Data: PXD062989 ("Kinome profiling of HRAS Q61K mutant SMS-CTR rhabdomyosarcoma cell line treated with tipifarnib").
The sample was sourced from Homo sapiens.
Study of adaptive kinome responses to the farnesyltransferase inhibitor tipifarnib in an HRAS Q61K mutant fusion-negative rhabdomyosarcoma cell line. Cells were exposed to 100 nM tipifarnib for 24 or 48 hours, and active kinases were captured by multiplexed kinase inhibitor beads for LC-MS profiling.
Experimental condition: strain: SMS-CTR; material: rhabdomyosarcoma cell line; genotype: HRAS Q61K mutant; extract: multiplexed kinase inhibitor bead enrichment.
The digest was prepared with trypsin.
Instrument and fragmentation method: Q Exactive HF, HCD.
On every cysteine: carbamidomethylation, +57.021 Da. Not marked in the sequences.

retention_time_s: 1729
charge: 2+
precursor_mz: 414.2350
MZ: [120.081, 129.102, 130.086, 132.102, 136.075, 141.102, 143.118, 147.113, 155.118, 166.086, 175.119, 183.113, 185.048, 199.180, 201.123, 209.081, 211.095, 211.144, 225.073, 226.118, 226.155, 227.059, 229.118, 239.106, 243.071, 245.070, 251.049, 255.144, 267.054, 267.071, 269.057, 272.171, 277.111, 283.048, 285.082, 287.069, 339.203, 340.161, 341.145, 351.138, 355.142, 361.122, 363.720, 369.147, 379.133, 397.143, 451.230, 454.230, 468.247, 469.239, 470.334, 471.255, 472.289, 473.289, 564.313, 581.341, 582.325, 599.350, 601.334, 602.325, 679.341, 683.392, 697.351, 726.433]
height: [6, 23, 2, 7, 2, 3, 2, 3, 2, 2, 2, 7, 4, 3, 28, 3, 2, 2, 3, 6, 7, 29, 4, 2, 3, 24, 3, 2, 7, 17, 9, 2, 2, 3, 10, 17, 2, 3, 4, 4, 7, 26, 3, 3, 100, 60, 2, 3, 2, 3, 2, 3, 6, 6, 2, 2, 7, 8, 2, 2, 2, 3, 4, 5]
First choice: DLKPQNL
Estimated confidence: 20%
Other possibilities: DLKPQNI [20%]; DIKPQNL [20%]
Observed mass: 826.455 Da
Matched peaks (top candidate): y1+ at 132.10, y4+ at 471.26, y5+ at 599.35, b2+ at 229.12, b5+ at 582.33, y4-NH3+ at 454.23, b3-H2O+ at 339.20, b5-H2O+ at 564.31, b6-NH3+ at 679.34, a2+ at 201.12